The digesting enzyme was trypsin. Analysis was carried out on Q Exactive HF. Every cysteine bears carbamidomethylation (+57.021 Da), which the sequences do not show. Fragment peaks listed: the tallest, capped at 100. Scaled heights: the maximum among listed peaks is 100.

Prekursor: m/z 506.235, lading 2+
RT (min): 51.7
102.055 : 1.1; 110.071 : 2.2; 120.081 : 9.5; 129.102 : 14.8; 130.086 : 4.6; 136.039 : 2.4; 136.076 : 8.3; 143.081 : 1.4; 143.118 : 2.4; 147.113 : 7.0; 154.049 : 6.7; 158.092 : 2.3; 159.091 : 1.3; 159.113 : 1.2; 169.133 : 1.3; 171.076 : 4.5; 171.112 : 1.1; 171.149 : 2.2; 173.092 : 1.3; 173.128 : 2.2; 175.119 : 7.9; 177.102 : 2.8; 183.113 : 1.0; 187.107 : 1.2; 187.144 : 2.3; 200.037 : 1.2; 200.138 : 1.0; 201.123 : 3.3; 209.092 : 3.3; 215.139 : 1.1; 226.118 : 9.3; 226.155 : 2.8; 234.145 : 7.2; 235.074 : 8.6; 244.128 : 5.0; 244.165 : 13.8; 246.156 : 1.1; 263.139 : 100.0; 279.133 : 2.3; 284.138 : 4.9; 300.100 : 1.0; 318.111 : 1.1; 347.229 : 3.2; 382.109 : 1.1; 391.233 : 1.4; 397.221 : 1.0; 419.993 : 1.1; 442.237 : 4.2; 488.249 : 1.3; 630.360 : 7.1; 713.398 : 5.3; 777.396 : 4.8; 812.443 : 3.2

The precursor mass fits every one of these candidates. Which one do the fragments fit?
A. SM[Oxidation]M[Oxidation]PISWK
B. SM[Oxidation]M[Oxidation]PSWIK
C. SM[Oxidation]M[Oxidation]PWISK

Answer: C (SM[Oxidation]M[Oxidation]PWISK). Ion matches (b and y): 5 for A, 5 for B and 7 for C.

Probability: 0.99
Matched peaks: 147.113 y1+, 234.145 y2+, 347.229 y3+, 630.360 y5+, 777.396 y6+, 235.074 b2+, 382.109 b3+, 129.102 y1-H2O+, 130.086 y1-NH3+, 713.398 y6-CH4SO+, 171.076 b2-CH4SO+, 318.111 b3-CH4SO+, 159.091 imm W